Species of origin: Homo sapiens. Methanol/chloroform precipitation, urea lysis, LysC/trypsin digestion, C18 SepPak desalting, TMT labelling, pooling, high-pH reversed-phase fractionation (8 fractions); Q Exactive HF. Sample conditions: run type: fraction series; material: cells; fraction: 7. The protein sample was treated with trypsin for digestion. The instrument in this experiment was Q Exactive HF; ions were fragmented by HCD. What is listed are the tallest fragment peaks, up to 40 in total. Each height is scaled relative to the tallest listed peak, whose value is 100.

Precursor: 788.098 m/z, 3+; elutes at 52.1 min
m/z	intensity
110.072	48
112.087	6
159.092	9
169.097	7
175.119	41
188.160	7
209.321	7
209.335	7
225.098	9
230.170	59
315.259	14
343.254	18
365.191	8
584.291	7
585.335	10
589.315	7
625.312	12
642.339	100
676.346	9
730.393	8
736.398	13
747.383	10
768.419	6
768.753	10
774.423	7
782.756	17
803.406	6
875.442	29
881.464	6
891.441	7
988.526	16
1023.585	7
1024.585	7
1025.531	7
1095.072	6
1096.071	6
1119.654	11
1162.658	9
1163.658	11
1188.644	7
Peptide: (tmt)-LWC(cam)NSHRPELVRPALER
Chance of being right: 0.90
Modified residues: a TMT 6/10/11-plex tag on the N-terminus and carbamidomethylation on C3; Molecular formula: C101[13C]4H169N32[15N]O27S; Bond coverage: 4 of 16; Protein match: Aldo-keto reductase family 1 member C1 (AKR1C1, Q04828); Observed mass: 2361.272 Da
Matched peaks: 175.119 (y1) | 585.335 (y5) | 343.254 (b1) | 803.406 (b4) | 1162.658 (y10-NH3) | 315.259 (a1) | 110.072 (imm(H)) | 112.087 (imm(R-NH3)) | 159.092 (imm(W)) | 230.170 (intact tag) | 1163.658 (y10-NH3 13C)